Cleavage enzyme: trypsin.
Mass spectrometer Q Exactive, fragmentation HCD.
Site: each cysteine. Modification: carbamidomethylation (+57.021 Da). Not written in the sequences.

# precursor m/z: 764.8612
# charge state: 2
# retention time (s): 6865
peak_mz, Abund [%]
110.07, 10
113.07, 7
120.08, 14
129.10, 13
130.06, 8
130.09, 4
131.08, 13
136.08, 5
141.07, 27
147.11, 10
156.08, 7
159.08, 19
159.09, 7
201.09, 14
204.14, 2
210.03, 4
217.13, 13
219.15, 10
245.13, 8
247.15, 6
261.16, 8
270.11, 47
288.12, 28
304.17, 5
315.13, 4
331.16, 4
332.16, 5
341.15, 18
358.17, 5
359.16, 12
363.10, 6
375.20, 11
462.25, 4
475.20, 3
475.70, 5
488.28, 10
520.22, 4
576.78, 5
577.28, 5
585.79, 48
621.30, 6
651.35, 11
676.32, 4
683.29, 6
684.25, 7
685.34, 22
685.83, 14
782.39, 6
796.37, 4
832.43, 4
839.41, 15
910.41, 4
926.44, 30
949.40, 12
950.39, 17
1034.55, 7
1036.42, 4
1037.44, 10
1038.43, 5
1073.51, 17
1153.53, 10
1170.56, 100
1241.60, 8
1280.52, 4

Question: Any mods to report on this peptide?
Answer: No reportable modification.

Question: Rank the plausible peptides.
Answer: {"GTEAPFSGMYLNNK": "99%"}

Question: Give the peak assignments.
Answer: 120.08 imm. F, 129.10 y1-H2O, 130.09 y1-NH3, 131.08 a2, 136.08 imm. Y, 141.07 b2-H2O, 147.11 y1, 159.08 b2, 201.09 int(EA), 217.13 int(PF-CO), 245.13 int(PF), 261.16 y2, 270.11 b3-H2O, 288.12 b3, 331.16 a4, 332.16 int(PFS), 341.15 b4-H2O, 358.17 y3-NH3, 359.16 b4, 375.20 y3, 488.28 y4, 520.22 int(PFSGM), 576.78 y10-H2O++, 577.28 y10-H2O++ isotope, 585.79 y10++, 621.30 y11++, 651.35 y5, 683.29 int(PFSGMY), 685.83 y12++, 782.39 y6, 839.41 y7, 926.44 y8, 1073.51 y9, 1153.53 y10-NH3, 1170.56 y10, 1241.60 y11

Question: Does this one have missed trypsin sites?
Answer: Zero.